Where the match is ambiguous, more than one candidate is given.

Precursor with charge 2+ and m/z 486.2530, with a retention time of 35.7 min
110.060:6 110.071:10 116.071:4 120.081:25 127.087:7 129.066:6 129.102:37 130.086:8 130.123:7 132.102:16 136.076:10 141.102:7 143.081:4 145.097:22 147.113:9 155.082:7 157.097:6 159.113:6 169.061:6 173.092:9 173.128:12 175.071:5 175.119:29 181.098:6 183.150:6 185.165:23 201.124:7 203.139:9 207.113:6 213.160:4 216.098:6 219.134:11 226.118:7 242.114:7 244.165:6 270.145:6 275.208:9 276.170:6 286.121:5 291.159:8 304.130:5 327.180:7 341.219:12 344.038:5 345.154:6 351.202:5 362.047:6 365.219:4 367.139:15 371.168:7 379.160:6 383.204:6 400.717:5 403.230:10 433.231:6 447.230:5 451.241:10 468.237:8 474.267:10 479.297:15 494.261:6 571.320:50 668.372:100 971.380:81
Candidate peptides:
  ATMPPAVER | 99%
Modified residues: none
Calculated monoisotopic mass: 970.4906 Da
Explained intensity: 33%
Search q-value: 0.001
Annotation: 145.097 (a2), 155.082 (b2-H2O), 173.092 (b2), 175.119 (y1), 286.121 (b3-H2O), 304.130 (b3), 365.219 (int(PPAV)), 403.230 (y3), 474.267 (y4), 494.261 (int(PPAVE)), 571.320 (y5), 668.372 (y6)

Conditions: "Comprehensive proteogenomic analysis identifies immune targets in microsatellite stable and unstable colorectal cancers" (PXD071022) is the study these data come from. The sample material stems from Homo sapiens. The sample: material: primary tumor tissue (colon); clinical group: gastrointestinal stromal tumor; extract: HLA class I peptides (W6/32 immunoprecipitation). Peptides analyzed as is, no protease digest. Spectrometer: Orbitrap Ascend.